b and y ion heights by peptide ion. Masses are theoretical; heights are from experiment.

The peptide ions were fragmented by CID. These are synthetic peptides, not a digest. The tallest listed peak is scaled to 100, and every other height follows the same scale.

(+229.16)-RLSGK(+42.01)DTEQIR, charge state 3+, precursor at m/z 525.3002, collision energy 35
175.119	12	y1
193.639	2	b1^2
288.203	5	y2
293.697	1	b3^2
322.208	2	b4^2
381.193	5	y6^2
386.271	3	b1
407.261	8	b5^2
416.262	38	y3
464.774	100	b6^2
494.757	3	y8^2
499.355	3	b2
515.298	17	b7^2
545.304	12	y4
579.819	36	b8^2
643.409	79	b4
646.352	60	y5
700.391	26	b10^2
761.379	22	y6
813.514	1	b5
928.541	2	b6
931.484	1	y7
988.506	2	y8
1075.538	1	y9
1158.632	2	b8
1286.690	2	b9

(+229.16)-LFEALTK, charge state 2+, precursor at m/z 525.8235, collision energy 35
248.160	30	y2
343.254	19	b1
361.245	8	y3
432.282	41	y4
490.323	15	b2
561.324	6	y5
619.365	49	b3
690.402	58	b4
708.393	19	y6
803.486	100	b5
904.534	48	b6

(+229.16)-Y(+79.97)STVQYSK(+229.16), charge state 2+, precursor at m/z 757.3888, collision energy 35
376.276	77	y1
377.718	7	y4^2
427.253	4	y5^2
463.308	83	y2
473.200	35	b1
477.777	3	y6^2
521.293	1	y7^2
560.232	26	b2
626.371	100	y3
661.280	20	b3
760.348	15	b4
853.498	45	y5
888.407	88	b5
954.546	22	y6
1041.578	47	y7
1051.470	59	b6
1138.502	13	b7

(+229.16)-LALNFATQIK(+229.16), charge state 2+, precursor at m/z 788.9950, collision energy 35
343.254	61	b1
376.276	73	y1
414.291	70	b2
489.360	41	y2
527.375	58	b3
582.353	2	y8^2
617.418	31	y3
641.418	100	b4
718.466	60	y4
859.524	45	b6
936.572	62	y6
960.572	20	b7
1050.615	77	y7
1088.630	33	b8
1163.699	46	y8
1201.714	38	b9
1234.736	54	y9

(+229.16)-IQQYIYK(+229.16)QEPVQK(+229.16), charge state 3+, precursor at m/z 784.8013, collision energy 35
343.254	8	b1
376.276	10	y1
471.313	6	b2
504.334	10	y2
599.371	8	b3
603.403	2	y3
657.911	9	y7^2
698.424	25	b7^2
700.456	69	y4
739.443	21	y8^2
762.435	36	b4
795.985	5	y9^2
826.974	100	b9^2
829.498	10	y5
875.519	18	b5
877.516	15	y10^2
925.035	16	b11^2
941.546	11	y11^2
957.557	8	y6
989.064	15	b12^2
1005.575	35	y12^2
1038.582	7	b6
1314.815	1	y7
1395.840	2	b7
1477.878	1	y8
1652.941	2	b9

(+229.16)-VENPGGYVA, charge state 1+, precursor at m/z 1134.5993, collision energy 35
329.239	3	b1
458.281	21	b2
563.282	9	y6
572.324	50	b3
669.377	5	b4
677.325	2	y7
726.398	10	b5
783.420	22	b6
806.368	1	y8
946.483	88	b7
1045.552	100	b8